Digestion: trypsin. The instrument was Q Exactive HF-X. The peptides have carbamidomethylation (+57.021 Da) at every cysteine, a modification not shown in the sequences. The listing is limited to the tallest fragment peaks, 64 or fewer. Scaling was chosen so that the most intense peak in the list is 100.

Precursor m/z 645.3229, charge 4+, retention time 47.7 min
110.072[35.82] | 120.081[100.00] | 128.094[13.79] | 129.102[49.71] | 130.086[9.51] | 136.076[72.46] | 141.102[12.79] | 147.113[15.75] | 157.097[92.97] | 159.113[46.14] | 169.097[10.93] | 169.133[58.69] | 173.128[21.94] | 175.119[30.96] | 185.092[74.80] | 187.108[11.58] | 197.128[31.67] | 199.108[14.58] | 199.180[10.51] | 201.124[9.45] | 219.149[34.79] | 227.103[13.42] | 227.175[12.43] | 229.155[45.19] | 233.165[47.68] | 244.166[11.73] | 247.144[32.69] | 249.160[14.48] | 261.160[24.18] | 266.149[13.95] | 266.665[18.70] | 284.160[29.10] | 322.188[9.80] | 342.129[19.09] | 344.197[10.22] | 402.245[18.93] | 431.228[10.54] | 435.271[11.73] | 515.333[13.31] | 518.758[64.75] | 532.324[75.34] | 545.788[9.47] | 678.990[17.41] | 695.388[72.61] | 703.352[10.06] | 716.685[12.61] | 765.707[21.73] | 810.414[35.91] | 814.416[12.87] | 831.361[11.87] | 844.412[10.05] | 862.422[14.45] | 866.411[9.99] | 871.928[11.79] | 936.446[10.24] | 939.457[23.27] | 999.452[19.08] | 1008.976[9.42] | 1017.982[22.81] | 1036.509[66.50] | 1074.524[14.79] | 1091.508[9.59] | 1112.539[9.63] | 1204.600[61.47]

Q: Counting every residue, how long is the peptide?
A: The peptide is 22 residues long.

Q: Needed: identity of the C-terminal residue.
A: The residue is arginine (R).

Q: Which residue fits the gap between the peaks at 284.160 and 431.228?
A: The distance between the peaks is 147.068, which fits the residue mass of phenylalanine (F), 147.068.

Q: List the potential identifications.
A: SPVFLYEDHTGKPAPEDYPLFR (confident)

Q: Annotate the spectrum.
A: imm F = 120.081; a2+ = 157.097; y4+ = 532.324; b2+ = 185.092; y5+ = 695.388; imm Y = 136.076; y8+ = 1036.509; y8++ = 518.758; y10+ = 1204.600; int(PV-CO) = 169.133; int(FL-CO) = 233.165; y6+ = 810.414; imm H = 110.072; int(VF-CO) = 219.149; int(VF) = 247.144; int(PV) = 197.128; y1+ = 175.119; b3+ = 284.160; int(FL) = 261.160; y7+ = 939.457; y17++ = 1017.982; y19+++ = 765.707; int(PED) = 342.129; y4++ = 266.665; y17+++ = 678.990; y18++ = 1074.524; int(PE-CO) = 199.108; b3-H2O+ = 266.149; int(PE) = 227.103; y14++ = 814.416; int(PA-CO) = 141.102; y18+++ = 716.685; y15++ = 871.928; y3+ = 435.271; int(PA) = 169.097; b4+ = 431.228; y16++ = 936.446; int(PVF) = 344.197; y2+ = 322.188; y17-H2O++ = 1008.976

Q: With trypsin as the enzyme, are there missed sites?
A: None.

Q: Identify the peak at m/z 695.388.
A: m/z 695.388, ion y5+, the last 5 residues (YPLFR), charge 1+.